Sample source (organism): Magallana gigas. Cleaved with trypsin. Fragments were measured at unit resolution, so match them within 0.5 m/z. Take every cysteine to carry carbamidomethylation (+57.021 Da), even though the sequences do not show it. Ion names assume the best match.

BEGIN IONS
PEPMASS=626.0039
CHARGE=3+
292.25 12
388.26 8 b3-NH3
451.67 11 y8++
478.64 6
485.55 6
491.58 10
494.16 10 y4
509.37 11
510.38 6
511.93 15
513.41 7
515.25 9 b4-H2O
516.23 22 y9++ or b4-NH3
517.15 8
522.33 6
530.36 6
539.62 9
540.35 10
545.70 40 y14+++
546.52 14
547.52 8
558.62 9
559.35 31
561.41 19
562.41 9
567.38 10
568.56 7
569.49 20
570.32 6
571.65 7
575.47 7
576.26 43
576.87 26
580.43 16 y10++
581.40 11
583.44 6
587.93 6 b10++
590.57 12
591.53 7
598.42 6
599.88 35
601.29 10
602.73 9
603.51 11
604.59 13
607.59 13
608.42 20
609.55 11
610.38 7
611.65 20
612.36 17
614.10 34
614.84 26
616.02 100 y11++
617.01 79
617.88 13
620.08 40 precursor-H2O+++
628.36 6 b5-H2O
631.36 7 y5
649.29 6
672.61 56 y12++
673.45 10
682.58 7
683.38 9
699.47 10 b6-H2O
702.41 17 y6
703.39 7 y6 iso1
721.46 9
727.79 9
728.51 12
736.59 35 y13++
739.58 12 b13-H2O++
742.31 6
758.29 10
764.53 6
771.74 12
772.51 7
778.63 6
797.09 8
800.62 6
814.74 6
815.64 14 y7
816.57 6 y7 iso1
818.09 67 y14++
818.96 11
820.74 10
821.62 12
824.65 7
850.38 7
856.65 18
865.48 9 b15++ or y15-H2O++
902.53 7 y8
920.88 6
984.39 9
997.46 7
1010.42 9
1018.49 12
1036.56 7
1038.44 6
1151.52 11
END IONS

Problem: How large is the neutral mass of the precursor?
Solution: (m/z − 1.00728) × 3 = 1874.990 Da.

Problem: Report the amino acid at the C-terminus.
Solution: It is lysine (K).

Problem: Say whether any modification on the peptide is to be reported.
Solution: None to report.

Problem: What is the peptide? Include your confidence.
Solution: QLYQIAQESLAHLYAK (99%)

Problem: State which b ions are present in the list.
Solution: b10.